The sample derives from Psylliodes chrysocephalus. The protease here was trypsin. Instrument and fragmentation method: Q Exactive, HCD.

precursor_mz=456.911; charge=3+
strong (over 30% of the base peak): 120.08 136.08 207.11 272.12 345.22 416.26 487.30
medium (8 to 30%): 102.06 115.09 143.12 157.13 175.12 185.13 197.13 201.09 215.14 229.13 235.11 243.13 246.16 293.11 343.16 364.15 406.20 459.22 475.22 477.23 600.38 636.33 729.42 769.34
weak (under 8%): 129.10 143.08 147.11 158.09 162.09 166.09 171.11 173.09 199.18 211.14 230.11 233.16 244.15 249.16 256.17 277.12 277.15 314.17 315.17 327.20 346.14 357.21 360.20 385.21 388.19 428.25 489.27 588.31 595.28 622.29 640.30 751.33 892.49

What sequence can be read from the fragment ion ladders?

Precursor: m/z 456.911; charge: 3+; neutral mass: 1367.711 Da.

The y series is read from the C-terminus and starts from water plus a proton (19.018):
y1 175.12: +156.10 = R
y2 246.16: +71.04 = A
y3 345.22: +99.06 = V
y4 416.26: +71.04 = A
y5 487.30: +71.04 = A
y6 600.38: +113.08 = L/I
y7 729.42: +129.04 = E
y8 892.49: +163.07 = Y
Subtract the last y ion from the whole peptide (MH+): 476.23 = a stretch that the mass alone does not identify

From a start of one proton (1.007), the b ions read from the N-terminal end:
b2 235.11: +234.10 = perhaps A + Y, or F + S, or H + P (order unknown)
b3 364.15: +129.04 = E
b4 477.23: +113.08 = L/I
b5 640.30: +163.07 = Y
b6 769.34: +129.04 = E

That gives {234.10}ELYELAAVAR; these steps do not settle the rest. Any L could be I.

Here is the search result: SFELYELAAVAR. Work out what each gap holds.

Gap 234.10 -> SF (234.100)
Total: 1367.709 Da calculated, 1367.711 Da from the precursor.

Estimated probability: 0.99
Interpreted peaks:
- 416.26: y4
- 487.30: y5
- 207.11: a2
- 345.22: y3
- 120.08: immonium F
- 136.08: immonium Y
- 364.15: b3
- 600.38: y6
- 246.16: y2
- 175.12: y1
- 235.11: b2
- 477.23: b4
- 102.06: immonium E
- 293.11: internal-YE
- 769.34: b6
- 215.14: internal-EL-CO
- 185.13: internal-LA
- 243.13: internal-EL
- 729.42: y7
- 157.13: internal-LA-CO
- 143.12: internal-AV-CO
- 406.20: internal-ELY
- 229.13: y2-NH3
- 115.09: internal-AA-CO
- 459.22: b4-H2O
- 256.17: internal-LAA
- 622.29: b5-H2O
- 640.30: b5
- 892.49: y8
- 143.08: internal-AA
- 171.11: internal-AV
- 277.12: internal-FE
- 346.14: b3-H2O
- 751.33: b6-H2O
- 388.19: internal-ELY-H2O
- 244.15: y5²⁺
- 314.17: internal-ELA
- 385.21: internal-ELAA
- 158.09: y1-NH3